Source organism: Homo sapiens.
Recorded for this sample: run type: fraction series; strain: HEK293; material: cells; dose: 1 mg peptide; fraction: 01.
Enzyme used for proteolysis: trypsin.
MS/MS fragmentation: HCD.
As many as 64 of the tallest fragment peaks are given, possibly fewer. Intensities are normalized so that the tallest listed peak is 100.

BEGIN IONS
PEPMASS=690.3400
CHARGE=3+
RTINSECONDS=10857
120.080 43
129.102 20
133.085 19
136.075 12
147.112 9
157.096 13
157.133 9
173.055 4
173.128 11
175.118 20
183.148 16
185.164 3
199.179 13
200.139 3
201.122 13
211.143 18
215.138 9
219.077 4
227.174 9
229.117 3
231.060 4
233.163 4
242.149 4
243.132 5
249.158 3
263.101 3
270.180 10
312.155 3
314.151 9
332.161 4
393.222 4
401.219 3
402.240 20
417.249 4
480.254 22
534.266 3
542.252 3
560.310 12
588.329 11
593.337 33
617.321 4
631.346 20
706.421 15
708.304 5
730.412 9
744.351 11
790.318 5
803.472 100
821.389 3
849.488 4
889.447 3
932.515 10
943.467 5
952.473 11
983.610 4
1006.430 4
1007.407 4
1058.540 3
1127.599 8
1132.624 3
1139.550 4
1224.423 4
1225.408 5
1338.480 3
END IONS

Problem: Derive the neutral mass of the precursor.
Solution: The value is 2067.998 Da, the product of (m/z − 1.00728) and 3.

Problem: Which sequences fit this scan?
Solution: MSLIDDDFSLEPLISAFR
Assignment confidence: 0.99

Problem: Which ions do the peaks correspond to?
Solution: y7 (803.47), imm. F (120.08), y5 (593.34), y4 (480.25), y1 (175.12), y11-18^2 (631.35), y7^2 (402.24), int PL (211.14), int PL-28 (183.15), y6 (706.42), int LI-28 (199.18), int SL (201.12), int SL-28 (173.13), y8 (932.52), int LE-28 (215.14), b3-18 (314.15), int LI (227.17), b7 (790.32), int LE (243.13), b2 (219.08), y3 (393.22), b3 (332.16), int DD (231.06), int ID (229.12), y10 (1132.62), int DF (263.10)